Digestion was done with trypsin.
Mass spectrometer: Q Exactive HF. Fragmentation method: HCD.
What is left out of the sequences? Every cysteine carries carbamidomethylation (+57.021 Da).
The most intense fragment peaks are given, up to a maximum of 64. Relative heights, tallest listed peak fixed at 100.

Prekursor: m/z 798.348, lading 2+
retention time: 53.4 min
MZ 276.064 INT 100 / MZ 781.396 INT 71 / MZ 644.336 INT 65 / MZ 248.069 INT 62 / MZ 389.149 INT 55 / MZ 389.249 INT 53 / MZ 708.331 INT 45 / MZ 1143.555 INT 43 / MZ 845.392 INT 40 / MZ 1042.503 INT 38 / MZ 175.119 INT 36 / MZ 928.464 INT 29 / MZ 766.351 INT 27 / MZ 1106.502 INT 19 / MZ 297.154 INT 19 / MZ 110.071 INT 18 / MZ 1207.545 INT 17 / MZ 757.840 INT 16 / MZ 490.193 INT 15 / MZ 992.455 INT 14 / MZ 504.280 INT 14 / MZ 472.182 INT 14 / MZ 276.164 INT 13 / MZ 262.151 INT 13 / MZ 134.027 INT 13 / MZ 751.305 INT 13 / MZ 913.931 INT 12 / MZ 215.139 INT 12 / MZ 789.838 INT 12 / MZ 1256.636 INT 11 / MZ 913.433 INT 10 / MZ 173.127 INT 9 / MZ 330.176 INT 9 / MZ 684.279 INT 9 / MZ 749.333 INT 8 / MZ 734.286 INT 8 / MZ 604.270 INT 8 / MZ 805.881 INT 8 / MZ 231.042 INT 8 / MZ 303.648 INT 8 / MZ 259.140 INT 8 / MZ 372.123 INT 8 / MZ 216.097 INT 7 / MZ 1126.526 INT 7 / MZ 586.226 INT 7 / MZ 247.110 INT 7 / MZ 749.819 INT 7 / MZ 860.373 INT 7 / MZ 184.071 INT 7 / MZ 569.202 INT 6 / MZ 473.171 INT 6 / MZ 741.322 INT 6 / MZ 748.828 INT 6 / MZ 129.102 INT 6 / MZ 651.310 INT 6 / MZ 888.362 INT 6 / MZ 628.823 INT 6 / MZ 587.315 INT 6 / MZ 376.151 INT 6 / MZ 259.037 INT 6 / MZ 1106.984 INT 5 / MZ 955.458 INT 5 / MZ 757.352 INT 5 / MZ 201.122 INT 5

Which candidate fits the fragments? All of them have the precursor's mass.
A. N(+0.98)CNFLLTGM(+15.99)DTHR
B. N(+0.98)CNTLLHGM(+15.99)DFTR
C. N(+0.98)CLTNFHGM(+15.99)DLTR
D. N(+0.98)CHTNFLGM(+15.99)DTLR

Option C: N(+0.98)CLTNFHGM(+15.99)DLTR.

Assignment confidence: high, 99%
Fragment assignments:
110.071: H immonium
175.119: y1
215.139: internal LT
216.097: internal TN
248.069: a2
259.037: b2-17
259.140: y2-17
276.064: b2
276.164: y2
372.123: b3-17
376.151: internal M(+15.99)DL
389.149: b3
389.249: y3
472.182: b4-18
473.171: b4-17
490.193: b4
504.280: y4
586.226: b5-18
587.315: y5-64
604.270: y10^2
644.336: y6-64
651.310: y5
708.331: y6
734.286: b6-17
751.305: b6
766.351: prec-64^2
781.396: y7-64
789.838: prec-17^2
845.392: y7
860.373: a7
888.362: b7
928.464: y8-64
992.455: y8
1042.503: y9-64
1106.502: y9
1143.555: y10-64
1207.545: y10
1256.636: y11-64